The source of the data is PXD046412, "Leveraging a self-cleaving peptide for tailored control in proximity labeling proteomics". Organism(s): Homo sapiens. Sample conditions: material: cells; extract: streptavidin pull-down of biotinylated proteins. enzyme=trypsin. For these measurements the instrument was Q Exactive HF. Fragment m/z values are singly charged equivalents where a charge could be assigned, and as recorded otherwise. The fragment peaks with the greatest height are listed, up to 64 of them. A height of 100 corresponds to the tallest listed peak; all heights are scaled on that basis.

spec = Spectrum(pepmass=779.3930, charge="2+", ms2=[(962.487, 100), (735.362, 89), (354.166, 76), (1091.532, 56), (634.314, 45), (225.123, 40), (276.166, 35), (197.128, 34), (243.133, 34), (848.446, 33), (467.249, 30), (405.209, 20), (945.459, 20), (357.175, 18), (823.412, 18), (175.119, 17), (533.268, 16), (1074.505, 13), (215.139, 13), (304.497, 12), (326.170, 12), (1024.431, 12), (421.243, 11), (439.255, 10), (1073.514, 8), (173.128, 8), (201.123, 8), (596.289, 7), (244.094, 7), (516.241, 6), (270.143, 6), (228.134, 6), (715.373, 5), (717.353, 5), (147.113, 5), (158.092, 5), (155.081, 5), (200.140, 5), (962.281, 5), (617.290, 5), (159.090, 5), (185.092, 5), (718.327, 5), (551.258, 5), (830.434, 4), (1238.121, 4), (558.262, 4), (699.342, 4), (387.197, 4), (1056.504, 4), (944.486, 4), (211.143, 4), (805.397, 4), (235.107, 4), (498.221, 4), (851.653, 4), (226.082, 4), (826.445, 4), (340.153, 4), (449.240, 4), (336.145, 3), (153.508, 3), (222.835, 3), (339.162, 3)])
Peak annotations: 175.12: y(1), 276.17: y(2), 405.21: y(3), 533.27: y(4), 634.31: y(5), 735.36: y(6), 848.45: y(7), 962.49: y(8), 1091.53: y(9), 225.12: b(2), 354.17: b(3), 467.25: b(4), 596.29: b(5), 823.41: b(7), 158.09: y(1)-NH3, 387.20: y(3)-H2O, 516.24: y(4)-NH3, 617.29: y(5)-NH3, 717.35: y(6)-H2O, 830.43: y(7)-H2O, 944.49: y(8)-H2O, 945.46: y(8)-NH3, 1073.51: y(9)-H2O, 1074.51: y(9)-NH3, 449.24: b(4)-H2O, 197.13: a(2), 326.17: a(3), 439.26: a(4), 200.14: internal NL-CO, 215.14: internal LT, 226.08: internal EN-H2O, 228.13: internal NL, 243.13: internal LE, 244.09: internal EN, 357.18: internal LEN
Putative peptide: [-17.0265]-QLELENLTTQETR [confident, 99%]
Modifications: cyclisation to pyroglutamate on the N-terminus
Formula: C65H108N18O26
Monoisotopic mass: 1556.7682 Da
Error: +2.1 ppm
Share of listed intensity explained: 84%
Species: Homo sapiens
Residues whose order the peaks leave open: Q1-L2